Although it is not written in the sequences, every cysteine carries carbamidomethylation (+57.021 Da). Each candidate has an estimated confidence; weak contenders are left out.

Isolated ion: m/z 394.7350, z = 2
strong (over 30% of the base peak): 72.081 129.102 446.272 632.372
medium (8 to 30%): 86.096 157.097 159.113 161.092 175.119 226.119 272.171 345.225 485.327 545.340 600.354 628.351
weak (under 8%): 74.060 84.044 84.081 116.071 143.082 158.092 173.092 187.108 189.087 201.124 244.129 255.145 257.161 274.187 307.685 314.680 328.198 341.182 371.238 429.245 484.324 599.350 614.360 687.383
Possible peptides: {"GVSVTAVR": 0.99}
Mods: none | Formula: C33H61N11O11 | Calculated monoisotopic mass: 787.4552 Da | Matched intensity: 75% | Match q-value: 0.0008 | Observed mass: 787.455 Da | Order not fixed by the main ion series: G1-V2
Matched peaks:
* 72.081 = Imm-V
* 74.060 = Imm-T
* 129.102 = a2+
* 157.097 = b2+
* 158.092 = y1-NH3+
* 159.113 = internal VS-CO
* 173.092 = internal TA
* 175.119 = y1+
* 187.108 = internal VS
* 201.124 = internal VT
* 226.119 = b3-H2O+
* 244.129 = b3+
* 257.161 = y2-NH3+
* 274.187 = y2+
* 307.685 = y6-H2O++
* 328.198 = y3-NH3+
* 345.225 = y3+
* 429.245 = y4-NH3+
* 446.272 = y4+
* 545.340 = y5+
* 632.372 = y6+

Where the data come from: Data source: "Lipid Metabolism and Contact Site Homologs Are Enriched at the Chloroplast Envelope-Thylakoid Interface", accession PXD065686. The biological material was derived from Lathyrus oleraceus. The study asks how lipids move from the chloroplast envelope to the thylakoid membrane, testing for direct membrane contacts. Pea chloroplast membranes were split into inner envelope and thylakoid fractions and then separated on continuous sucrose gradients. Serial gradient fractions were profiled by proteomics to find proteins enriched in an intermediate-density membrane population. Conditions of this sample: material: chloroplast membrane fraction; extract: sucrose gradient membrane fraction, in-gel tryptic digest. Enzyme used for proteolysis: trypsin. The instrument in this experiment was Orbitrap Eclipse.